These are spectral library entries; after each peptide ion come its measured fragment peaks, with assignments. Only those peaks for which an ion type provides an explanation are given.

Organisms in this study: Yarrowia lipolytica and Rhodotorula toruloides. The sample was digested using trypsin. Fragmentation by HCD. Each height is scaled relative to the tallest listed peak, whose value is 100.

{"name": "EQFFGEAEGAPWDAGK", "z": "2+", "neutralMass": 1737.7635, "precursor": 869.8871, "mz": [673.333,1187.534,1334.612,387.164,1001.467,930.414,801.394,120.080,258.108,240.095,1481.664,390.198,147.112], "int": [100,93,64,63,56,56,56,53,52,48,30,29,21], "ion": ["y6","y12","y13","b3-18","y10","y9","y8","Imm-F","b2","b2-18","y14","y4","y1"]}
Match probability: 99%

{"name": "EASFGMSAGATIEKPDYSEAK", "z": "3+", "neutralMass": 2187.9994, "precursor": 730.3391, "mz": [784.390,877.918,783.888,120.080,809.368,173.091,474.199,994.967,849.408,270.108,292.128,147.112,183.075,1179.596,704.846,201.087,597.286,740.372,417.181], "int": [100,69,53,39,35,31,28,23,21,17,16,15,15,13,12,12,12,11,11], "ion": ["y15^2 M+1","y17^2","y15^2","Imm-F","y7","a2","b5-18","y19^2","y16^2","b3-18","int. SFG","y1","b2-18","y10","y13^2","b2","y5","y14^2","b4-18"]}
Match probability: 99%

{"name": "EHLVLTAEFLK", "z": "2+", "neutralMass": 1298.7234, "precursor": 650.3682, "mz": [1033.630,920.545,267.109,821.478,380.193,249.098,641.364,362.183,708.394,585.849,461.251,479.261,893.476,407.266,607.346,260.197,129.102,147.112,120.080,1040.539,574.338,536.308,239.115,130.086], "int": [100,86,83,71,62,56,49,34,32,22,20,17,13,12,11,10,10,9,9,8,7,7,7,6], "ion": ["y9","y8","b2","y7","b3","b2-18","p-18^2","b3-18","y6","y10^2","b4-18","b4","b8","y3","y5","y2","y1-18","y1","Imm-F","b9","b5-18","y4","a2","y1-17"]}
Match probability: 99%

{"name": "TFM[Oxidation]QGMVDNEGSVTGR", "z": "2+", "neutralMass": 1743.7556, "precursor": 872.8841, "mz": [1221.551,934.422,1033.490,1349.609,819.396,1164.529,1332.582,333.188,576.310,276.100,221.127,748.826,232.139,396.159,840.883,249.123,705.349,432.256,333.121,1331.592,1496.654,563.229,581.237,519.285,712.286,740.319,464.162,175.118,332.158,811.351,564.216,694.268,524.220,1204.531], "int": [100,86,75,45,39,29,28,27,26,22,19,16,15,14,14,12,12,10,10,9,9,9,7,7,7,6,6,5,5,5,5,5,4,4], "ion": ["y12","y9","y10","y13","y8","y11","y13-17","y3","y6","int. M[Oxidation]Q","a2","y14^2","y2","b3","p-64^2","b2","y7","y4","int. M[Oxidation]QG","y13-18","y14","b5-18","b5","y5","b6","y14-17^2","int. M[Oxidation]QGM","y1","b3-64","b7","b5-17","b6-18","b4","y12-17"]}
Match probability: 99%

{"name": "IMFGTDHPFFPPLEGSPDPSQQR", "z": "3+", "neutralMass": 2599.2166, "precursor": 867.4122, "mz": [1193.545,615.320,704.346,827.399,971.454,414.202,1100.498,1310.634,802.354,217.135,1178.552,1165.552,1046.479,437.238,645.799,695.339,694.329,245.129,494.262,730.345,308.161,914.437,213.085,750.868,308.197,1407.687,1082.487,887.421,1213.589,655.819,581.293], "int": [100,99,75,70,46,34,25,20,17,17,17,16,15,15,11,10,10,10,9,8,8,7,7,7,7,7,7,7,7,6,6], "ion": ["b10","y5","y13^2","y7","y9","y7^2","y10","y12","b7","a2","y21^2","a10","b9","int. PPLE","b11^2","y13-18^2","b12^2","b2","int. PPLEG","y6","y5^2","y8","int. PD","b13^2","int. PPL","y13","y10-18","b16^2","y11","y12^2","int. PPLEGS"]}
Match probability: 99%

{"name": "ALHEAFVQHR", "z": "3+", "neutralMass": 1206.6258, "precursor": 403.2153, "mz": [440.237,341.842,110.071,312.178,522.269,512.260,175.119,669.336,120.080,757.410,539.306,423.211,157.133,886.453,485.215,267.109,451.230,686.373,338.146,212.108,249.098,320.135,322.187,641.338,379.537,422.226,239.114,270.156,443.732,304.177], "int": [100,64,59,54,53,51,45,44,42,40,38,38,36,31,30,27,23,20,17,14,14,13,13,12,11,11,10,9,9,8], "ion": ["y3","y8^3","Imm-H","y2","b5","y8^2","y1","b6","Imm-F","y6","y4","y3-17","a2","y7","int. HEAF","int. HE","b4","y5","int. HEA","y3-17^2","int. HE-18","int. HEA-18","b3","a6","y9^3","y3-18","int. HE-28","y4^2","y7^2","b3-18"]}
Match probability: 99%